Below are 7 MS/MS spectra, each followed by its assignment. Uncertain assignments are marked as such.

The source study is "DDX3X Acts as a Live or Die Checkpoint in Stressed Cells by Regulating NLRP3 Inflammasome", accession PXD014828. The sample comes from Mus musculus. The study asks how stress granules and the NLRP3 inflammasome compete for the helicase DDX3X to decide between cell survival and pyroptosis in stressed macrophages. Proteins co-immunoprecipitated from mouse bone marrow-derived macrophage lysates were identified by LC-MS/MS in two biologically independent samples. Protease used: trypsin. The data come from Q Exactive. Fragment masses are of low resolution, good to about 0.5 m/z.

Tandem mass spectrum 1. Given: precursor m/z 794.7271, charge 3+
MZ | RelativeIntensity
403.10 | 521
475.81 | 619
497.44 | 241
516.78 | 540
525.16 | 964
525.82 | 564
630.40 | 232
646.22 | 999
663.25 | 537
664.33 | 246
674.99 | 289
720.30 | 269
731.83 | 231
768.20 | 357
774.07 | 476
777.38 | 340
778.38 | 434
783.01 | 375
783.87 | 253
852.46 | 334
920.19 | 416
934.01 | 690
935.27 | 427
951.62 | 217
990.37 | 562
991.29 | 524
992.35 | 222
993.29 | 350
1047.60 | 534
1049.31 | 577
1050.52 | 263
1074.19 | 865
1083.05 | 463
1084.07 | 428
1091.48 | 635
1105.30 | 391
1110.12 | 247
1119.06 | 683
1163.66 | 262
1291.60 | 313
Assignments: none made
Hits: no confident match

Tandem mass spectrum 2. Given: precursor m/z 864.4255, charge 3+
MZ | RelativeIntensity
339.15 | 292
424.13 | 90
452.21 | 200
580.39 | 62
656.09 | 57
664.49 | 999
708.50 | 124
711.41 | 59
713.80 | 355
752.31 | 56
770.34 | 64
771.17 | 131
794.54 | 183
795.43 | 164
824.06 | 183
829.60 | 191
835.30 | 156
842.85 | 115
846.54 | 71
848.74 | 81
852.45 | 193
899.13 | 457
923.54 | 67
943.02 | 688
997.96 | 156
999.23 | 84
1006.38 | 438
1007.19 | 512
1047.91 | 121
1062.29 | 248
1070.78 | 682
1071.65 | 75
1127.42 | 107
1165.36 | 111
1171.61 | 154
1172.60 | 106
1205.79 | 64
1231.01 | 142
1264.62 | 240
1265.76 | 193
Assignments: none made
Hits: not identified

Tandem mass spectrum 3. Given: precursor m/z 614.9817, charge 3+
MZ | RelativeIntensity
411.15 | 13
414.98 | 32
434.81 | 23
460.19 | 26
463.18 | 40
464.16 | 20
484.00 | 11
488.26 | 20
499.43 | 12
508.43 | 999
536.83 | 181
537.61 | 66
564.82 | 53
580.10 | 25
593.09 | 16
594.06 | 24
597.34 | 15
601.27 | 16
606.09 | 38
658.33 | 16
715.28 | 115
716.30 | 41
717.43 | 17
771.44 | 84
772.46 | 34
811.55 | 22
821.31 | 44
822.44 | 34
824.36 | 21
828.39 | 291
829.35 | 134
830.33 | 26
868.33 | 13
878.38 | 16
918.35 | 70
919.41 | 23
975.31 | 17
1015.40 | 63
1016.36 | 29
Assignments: none made
Hits: unassigned

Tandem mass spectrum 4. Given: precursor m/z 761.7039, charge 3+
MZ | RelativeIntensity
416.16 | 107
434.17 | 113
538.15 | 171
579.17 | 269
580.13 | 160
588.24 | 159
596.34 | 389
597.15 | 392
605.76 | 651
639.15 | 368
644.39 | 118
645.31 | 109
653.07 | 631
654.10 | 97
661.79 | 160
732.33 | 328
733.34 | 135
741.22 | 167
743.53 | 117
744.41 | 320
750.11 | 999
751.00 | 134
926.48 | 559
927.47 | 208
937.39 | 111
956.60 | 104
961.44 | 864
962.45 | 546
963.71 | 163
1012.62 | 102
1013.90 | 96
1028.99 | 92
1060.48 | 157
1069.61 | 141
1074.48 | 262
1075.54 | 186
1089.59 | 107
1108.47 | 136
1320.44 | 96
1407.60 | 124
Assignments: none made
Hits: unknown

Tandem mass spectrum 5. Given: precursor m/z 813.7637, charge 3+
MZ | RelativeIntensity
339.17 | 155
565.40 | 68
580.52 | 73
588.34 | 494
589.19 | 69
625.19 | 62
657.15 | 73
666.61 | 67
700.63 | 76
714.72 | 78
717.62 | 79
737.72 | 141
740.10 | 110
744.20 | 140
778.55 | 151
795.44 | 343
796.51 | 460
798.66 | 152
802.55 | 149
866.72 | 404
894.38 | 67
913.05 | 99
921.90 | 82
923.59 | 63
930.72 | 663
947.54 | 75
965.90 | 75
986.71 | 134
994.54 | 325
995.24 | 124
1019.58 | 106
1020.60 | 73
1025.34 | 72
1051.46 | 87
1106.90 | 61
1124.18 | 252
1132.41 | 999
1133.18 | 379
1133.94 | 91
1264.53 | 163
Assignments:
  1019.58 y(10)
  588.34 y(11) 2+
  866.72 y(17) 2+
  930.72 y(18) 2+
  994.54 y(19) 2+
  1051.46 y(20) 2+
  1106.90 y(21) 2+
  339.17 b(3)
  580.52 b(5)
  795.44 b(7)
  923.59 b(9)
  1264.53 b(12)
  921.90 y(18)-H2O 2+ or y(18)-NH3 2+
  1020.60 y(10) 13C
Hits: {"QVQ(-17.03)LQQSGAELVRPGASVTLSC(+57.02)K": 0.20, "Q(-17.03)VQLQQSGAELVRPGASVTLSC(+57.02)K": 0.15}

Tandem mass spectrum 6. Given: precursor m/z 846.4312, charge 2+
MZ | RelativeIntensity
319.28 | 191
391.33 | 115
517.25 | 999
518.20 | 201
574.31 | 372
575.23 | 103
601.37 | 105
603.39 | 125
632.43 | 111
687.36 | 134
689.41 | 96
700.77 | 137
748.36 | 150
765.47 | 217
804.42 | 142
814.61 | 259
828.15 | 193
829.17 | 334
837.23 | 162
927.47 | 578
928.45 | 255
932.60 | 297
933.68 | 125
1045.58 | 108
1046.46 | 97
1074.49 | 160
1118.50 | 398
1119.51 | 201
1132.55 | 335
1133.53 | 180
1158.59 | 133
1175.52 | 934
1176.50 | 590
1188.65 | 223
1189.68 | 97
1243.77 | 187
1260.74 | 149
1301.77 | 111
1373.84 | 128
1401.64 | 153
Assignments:
  517.25 y(5)
  689.41 y(6)
  804.42 y(7)
  932.60 y(8)
  1045.58 y(9)
  1132.55 y(10)
  1260.74 y(11)
  1373.84 y(12)
  687.36 y(12) 2+
  319.28 b(3)
  1175.52 b(10)
  1158.59 b(10)-NH3
  518.20 y(5) 13C
  933.68 y(8) 13C
  1133.53 y(10) 13C
  1176.50 b(10) 13C
Hits: {"NGFIQSLKDD(+57.02)PSVSK": 0.35, "NGFIQSLKD(+57.02)DPSVSK": 0.30}

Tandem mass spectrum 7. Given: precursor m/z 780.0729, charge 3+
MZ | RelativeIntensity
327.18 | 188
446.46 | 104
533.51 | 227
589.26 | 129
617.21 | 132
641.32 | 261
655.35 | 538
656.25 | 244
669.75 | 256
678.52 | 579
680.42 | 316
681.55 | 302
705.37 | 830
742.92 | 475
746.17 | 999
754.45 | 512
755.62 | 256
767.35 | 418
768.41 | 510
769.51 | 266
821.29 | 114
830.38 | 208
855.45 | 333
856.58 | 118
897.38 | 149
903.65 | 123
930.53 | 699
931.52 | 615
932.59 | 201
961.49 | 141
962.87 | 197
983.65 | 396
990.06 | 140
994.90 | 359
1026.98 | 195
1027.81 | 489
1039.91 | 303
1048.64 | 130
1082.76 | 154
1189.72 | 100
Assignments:
  446.46 y(4)
  533.51 y(5)
  680.42 y(6)
  767.35 y(7)
  930.53 y(8)
  678.52 y(12) 2+
  1026.98 y(18) 2+
  641.32 b(5)
  754.45 b(6)
  855.45 b(7)
  983.65 b(8)
  655.35 b(11) 2+
  705.37 b(12) 2+
  830.38 b(14) 2+
  903.65 b(15) 2+
  1082.76 b(19) 2+
  961.49 y(17)-H2O 2+
  755.62 b(6) 13C
  856.58 b(7) 13C
Hits: {"(+57.02)-DILNQITKPNDVYSFSLASR": 0.60, "D(+57.02)ILNQITKPNDVYSFSLASR": 0.15}